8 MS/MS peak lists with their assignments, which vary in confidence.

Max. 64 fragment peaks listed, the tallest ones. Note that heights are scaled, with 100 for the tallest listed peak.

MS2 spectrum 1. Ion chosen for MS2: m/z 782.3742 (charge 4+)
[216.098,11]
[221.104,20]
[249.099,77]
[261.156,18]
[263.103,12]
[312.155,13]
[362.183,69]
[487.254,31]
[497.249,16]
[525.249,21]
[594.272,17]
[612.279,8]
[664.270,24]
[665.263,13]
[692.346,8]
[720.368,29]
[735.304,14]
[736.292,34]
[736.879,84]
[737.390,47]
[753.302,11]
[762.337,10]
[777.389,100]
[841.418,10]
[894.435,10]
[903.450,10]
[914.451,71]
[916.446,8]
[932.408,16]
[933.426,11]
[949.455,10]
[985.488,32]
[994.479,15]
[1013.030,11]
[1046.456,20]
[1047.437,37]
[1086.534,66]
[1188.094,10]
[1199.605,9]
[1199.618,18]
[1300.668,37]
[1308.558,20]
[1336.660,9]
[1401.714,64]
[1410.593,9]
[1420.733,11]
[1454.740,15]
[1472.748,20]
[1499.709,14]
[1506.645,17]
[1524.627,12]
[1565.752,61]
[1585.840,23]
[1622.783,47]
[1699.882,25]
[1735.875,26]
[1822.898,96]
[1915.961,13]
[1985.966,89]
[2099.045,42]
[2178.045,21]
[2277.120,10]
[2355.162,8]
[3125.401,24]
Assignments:
- 720.368: y6
- 777.389: y7 +G
- 914.451: y8 +H
- 985.488: y9 +A
- 1086.534: y10 +T
- 1199.618: y11 +I
- 1300.668: y12 +T
- 1401.714: y13 +T
- 1472.748: y14 +A
- 736.879: y14++
- 1585.840: y15 +I
- 1699.882: y16 +N
- 1915.961: y18 +DT
- 2178.045: y20 +DF
- 2277.120: y21 +V
- 1499.709: y28++
- 692.346: y13-H2O++
- 1454.740: y14-H2O
- 664.270: b6-H2O
- 735.304: b7-H2O
- 736.292: b7-NH3
- 932.408: b9-NH3
- 1046.456: b10-H2O
- 1047.437: b10-NH3
- 1308.558: b12-H2O
- 1410.593: b13-NH3
- 1524.627: b14-NH3
- 216.098: int. TN
- 263.103: int. DF
- 312.155: int. PVD
Match: QEN(deam)ATHAPVDFDTNIATTITAHGPGYIDR - fairly high
Modified residues: deamidation on N3; Explained intensity: 49%

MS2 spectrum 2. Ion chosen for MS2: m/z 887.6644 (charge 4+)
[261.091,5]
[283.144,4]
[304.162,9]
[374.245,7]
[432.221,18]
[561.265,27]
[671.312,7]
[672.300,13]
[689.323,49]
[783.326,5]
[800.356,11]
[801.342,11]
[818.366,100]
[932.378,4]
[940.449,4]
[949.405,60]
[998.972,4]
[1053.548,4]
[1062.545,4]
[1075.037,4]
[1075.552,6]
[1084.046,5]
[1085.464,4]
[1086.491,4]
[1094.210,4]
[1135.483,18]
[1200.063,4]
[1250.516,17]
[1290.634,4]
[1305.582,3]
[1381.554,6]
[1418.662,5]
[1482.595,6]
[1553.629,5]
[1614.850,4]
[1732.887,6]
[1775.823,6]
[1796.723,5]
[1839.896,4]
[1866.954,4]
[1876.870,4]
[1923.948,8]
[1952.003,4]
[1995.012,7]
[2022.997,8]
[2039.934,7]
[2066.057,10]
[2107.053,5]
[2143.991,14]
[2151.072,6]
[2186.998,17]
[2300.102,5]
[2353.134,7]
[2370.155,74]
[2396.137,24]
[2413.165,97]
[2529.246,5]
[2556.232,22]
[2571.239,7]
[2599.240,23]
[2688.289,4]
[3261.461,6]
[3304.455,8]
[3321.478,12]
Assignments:
- 304.162: y2 +ER
- 432.221: y3 +Q
- 561.265: y4 +E
- 689.323: y5 +Q
- 818.366: y6 +E
- 949.405: y7 +M
- 1135.483: y8 +W
- 1250.516: y9 +D
- 1381.554: y10 +M
- 1482.595: y11 +T
- 1553.629: y12 +A
- 1796.723: y15 +DGA
- 3321.478: y28
- 374.245: b3 +ILF
- 1866.954: b16
- 1995.012: b18 +GA
- 2066.057: b19 +A
- 1084.046: b20++ +T
- 2413.165: b22 +MD
- 2599.240: b23 +W
- 671.312: y5-H2O
- 672.300: y5-NH3
- 800.356: y6-H2O
- 801.342: y6-NH3
- 932.378: y7-NH3
- 3304.455: y28-NH3
- 1075.037: b20-H2O++
- 2396.137: b22-NH3
- 2571.239: a23
- 261.091: int. ME
Match: ILFYTGVNHK(carb)IGEVHDGAATMDWMEQEQER - fairly high
Modified residues: carbamylation on K10; Explained intensity: 68%

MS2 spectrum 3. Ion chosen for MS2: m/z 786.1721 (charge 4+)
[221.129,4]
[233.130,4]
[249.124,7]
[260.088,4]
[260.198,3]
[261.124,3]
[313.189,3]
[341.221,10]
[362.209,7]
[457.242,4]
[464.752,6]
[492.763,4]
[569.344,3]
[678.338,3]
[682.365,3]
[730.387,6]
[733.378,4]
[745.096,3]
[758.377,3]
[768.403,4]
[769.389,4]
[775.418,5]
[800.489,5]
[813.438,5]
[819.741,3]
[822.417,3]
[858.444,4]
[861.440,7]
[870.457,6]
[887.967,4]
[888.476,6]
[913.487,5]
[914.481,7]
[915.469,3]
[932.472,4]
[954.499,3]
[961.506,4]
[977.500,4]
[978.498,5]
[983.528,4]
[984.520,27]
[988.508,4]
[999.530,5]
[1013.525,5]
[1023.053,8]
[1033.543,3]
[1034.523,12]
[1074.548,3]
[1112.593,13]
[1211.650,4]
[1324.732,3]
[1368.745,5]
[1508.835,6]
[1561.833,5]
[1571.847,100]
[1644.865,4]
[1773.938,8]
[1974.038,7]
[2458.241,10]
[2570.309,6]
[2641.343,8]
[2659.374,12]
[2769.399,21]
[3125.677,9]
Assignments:
- 260.198: y2 +LK
- 800.489: y7
- 313.189: y8+++ +H
- 1508.835: y13
- 1773.938: y15 +H(cam)A
- 1974.038: y17 +SL
- 1023.053: y18++ +A
- 682.365: y18+++
- 858.444: y24+++
- 569.344: b5
- 913.487: b9
- 457.242: b9++
- 984.520: b10 +A
- 492.763: b10++
- 1368.745: b14
- 819.741: b23+++
- 2570.309: b24 +I
- 2641.343: b25 +A
- 2769.399: b26 +Q
- 961.506: b27+++ +L
- 1561.833: y14-H2O
Match: RIEAVTGEGAIASLH(cam)AQSDQLHDIAQLLK - very low; or RIEAVTGEGAIASLHAQSDQLH(cam)DIAQLLK - very low

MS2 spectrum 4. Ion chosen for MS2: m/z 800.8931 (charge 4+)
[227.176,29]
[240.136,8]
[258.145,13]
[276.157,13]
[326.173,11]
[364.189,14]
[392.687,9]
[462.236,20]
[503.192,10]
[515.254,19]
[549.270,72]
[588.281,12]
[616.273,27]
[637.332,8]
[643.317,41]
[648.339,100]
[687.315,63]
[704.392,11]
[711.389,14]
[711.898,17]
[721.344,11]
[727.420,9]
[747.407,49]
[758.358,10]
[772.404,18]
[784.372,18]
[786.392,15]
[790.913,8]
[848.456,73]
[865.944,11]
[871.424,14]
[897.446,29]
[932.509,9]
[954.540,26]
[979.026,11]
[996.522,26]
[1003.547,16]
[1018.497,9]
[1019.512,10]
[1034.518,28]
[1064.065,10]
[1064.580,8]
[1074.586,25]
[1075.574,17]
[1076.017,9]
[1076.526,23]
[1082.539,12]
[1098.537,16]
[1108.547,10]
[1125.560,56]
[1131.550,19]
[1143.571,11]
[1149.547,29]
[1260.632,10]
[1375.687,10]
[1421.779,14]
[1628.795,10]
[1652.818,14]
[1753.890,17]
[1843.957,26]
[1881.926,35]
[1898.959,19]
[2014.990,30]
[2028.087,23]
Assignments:
- 276.157: y2 +EK
- 462.236: y3 +W
- 549.270: y4 +S
- 648.339: y5 +V
- 1019.512: y8 +ET(fo)I
- 1076.526: y9 +G
- 503.192: b4
- 616.273: b5 +I
- 687.315: b6 +A
- 897.446: b8 +LP
- 996.522: b9 +V
- 1125.560: b10 +E
- 1881.926: b16
- 258.145: y2-H2O
- 1143.571: y19-H2O++
- 1082.539: b19-H2O++
- 588.281: a5
- 326.173: int. PVE
Match: YSDHIALPVEIEKQEEKDGET(fo)IVSWEK - medium; or YSDHIAPLVEIEKQEEKDGET(fo)IVSWEK - very low

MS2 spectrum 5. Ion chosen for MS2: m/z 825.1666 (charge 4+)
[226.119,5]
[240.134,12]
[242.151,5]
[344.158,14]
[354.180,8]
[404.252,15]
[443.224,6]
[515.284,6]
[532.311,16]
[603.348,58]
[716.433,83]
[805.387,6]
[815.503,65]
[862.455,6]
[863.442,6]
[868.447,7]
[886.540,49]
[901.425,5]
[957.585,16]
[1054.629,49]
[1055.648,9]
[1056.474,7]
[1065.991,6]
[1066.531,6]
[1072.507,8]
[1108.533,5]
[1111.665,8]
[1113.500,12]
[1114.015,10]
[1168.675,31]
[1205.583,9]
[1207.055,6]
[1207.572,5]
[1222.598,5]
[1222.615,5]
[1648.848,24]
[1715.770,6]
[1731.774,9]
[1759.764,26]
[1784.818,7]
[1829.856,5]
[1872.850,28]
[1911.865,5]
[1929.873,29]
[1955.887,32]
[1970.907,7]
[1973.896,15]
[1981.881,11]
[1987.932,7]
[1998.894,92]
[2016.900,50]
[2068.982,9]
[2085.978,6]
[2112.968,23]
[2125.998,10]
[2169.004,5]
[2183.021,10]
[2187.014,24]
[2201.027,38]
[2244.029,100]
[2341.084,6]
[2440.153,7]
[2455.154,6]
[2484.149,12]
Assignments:
- 404.252: y4
- 532.311: y5 +Q
- 603.348: y6 +A
- 716.433: y7 +L
- 815.503: y8 +V
- 886.540: y9 +A
- 1054.629: y11 +PA
- 1168.675: y13 +GG
- 344.158: b3 +SQQ
- 443.224: b4 +V
- 1759.764: b15
- 1872.850: b16 +L
- 1929.873: b17 +G
- 2016.900: b18 +S
- 2187.014: b20 +IG
- 2244.029: b21 +G
- 2341.084: b22 +P
- 515.284: y5-NH3
- 1911.865: b17-H2O
- 1998.894: b18-H2O
- 2112.968: b19-NH3
- 2169.004: b20-H2O
- 1114.015: b21-NH3++
- 1731.774: a15
- 226.119: int. GPA
- 240.134: int. PAA
- 242.151: int. AAV
Match: SQQVTDAC(cam)HK(carb)HGGFYLGSIGGPAAVLAQGSIK - fairly high
Modified residues: carbamidomethylation on C8 and carbamylation on K10; Explained intensity: 70%

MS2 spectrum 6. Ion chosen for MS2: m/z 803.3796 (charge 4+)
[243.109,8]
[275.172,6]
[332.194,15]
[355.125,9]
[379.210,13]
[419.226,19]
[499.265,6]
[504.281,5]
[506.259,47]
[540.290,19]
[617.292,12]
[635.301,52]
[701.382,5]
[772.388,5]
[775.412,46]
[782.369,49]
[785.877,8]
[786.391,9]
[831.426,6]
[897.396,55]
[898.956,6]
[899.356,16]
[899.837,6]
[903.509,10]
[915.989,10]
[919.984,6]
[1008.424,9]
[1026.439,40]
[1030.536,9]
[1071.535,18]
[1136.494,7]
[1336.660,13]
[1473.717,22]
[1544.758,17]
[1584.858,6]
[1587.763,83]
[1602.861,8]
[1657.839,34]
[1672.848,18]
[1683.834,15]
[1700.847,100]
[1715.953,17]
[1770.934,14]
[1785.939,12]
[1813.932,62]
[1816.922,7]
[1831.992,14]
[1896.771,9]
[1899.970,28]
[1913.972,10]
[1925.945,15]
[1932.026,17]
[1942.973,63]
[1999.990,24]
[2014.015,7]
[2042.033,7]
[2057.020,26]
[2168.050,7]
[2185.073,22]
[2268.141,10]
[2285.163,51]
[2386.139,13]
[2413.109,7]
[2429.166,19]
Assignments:
- 275.172: y3 +AGK
- 332.194: y4 +G
- 419.226: y5 +S
- 506.259: y6 +S
- 635.301: y7 +E
- 782.369: y8 +F
- 897.396: y9 +D
- 1026.439: y10 +E
- 701.382: b5
- 1336.660: b10
- 1473.717: b11 +H
- 1587.763: b12 +N
- 1700.847: b13 +L
- 1813.932: b14 +L
- 1942.973: b15 +E
- 1999.990: b16 +G
- 2057.020: b17 +G
- 2185.073: b18 +Q
- 2429.166: b20 +ED
- 617.292: y7-H2O
- 1008.424: y10-H2O
- 1136.494: y11-H2O
- 785.877: b12-NH3++
- 1683.834: b13-NH3
- 898.956: b14-NH3++
- 1925.945: b15-NH3
- 2168.050: b18-NH3
- 1672.848: a13
- 1785.939: a14
- 243.109: int. GGQ
Match: (carb)-MRLEKEIETYHNLLEGGQEDFESSGAGK - low; or MRLEK(carb)EIETYHNLLEGGQEDFESSGAGK - low

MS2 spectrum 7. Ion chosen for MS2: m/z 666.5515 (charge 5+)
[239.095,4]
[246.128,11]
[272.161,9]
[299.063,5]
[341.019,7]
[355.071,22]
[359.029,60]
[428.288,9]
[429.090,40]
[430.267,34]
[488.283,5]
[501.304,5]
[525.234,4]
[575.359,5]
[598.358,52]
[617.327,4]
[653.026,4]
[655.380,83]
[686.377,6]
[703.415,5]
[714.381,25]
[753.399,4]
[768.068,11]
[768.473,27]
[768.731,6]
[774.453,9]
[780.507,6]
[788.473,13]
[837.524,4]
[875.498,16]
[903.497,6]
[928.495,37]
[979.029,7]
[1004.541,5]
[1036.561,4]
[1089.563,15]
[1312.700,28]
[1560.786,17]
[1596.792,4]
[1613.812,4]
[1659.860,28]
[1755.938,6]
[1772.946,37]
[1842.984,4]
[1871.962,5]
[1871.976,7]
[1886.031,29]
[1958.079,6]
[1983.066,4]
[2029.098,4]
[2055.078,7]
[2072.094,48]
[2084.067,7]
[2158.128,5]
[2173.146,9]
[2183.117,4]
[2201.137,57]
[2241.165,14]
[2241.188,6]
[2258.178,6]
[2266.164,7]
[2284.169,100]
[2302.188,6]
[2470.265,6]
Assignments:
- 430.267: y4
- 501.304: y5 +A
- 598.358: y6 +P
- 655.380: y7 +G
- 928.495: y9 +C(cam)I
- 272.161: b3 +TVA
- 1560.786: b14
- 1659.860: b15 +V
- 1772.946: b16 +L
- 1886.031: b17 +L
- 979.029: b18++ +A
- 653.026: b18+++
- 2072.094: b19 +D
- 2201.137: b20 +E
- 2302.188: b21 +T
- 768.068: b21+++
- 2055.078: b19-NH3
- 2183.117: b20-H2O
- 2284.169: b21-H2O
- 2173.146: a20
Match: TVAVHSSADRDLK(carb)HVLLADETVC(cam)IGPAPSVK - fairly high
Modified residues: carbamylation on K13 and carbamidomethylation on C23; Explained intensity: 57%

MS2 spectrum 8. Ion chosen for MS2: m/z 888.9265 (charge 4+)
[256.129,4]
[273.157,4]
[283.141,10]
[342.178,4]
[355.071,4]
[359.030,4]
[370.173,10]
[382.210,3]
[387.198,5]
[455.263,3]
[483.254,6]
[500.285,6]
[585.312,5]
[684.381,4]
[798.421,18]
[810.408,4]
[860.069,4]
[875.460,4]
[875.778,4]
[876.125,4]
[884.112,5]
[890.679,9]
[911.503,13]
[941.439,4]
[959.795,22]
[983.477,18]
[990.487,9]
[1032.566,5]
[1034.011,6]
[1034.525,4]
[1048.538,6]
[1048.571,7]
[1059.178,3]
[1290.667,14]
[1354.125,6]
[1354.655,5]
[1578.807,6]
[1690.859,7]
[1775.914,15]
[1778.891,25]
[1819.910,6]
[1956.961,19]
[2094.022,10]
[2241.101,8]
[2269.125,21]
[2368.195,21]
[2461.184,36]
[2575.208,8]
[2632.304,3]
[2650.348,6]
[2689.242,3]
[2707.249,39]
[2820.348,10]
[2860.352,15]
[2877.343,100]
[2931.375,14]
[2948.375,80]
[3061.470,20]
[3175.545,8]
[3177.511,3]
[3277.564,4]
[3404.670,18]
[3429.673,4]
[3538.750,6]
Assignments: none
Match: no confident match

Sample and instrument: The biological material was derived from Enterobacter cloacae. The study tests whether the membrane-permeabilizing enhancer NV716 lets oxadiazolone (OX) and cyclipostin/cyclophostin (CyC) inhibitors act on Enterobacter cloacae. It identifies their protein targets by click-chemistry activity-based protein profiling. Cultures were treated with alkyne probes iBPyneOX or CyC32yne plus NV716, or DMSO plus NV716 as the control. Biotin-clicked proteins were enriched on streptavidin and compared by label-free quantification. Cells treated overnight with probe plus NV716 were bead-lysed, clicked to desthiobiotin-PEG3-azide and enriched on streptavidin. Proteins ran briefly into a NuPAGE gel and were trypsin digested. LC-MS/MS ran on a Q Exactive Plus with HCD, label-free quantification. The sample was digested using trypsin. The instrument was Q Exactive Plus. Fragment peaks have been charge-reduced to 1+ wherever their charge could be determined.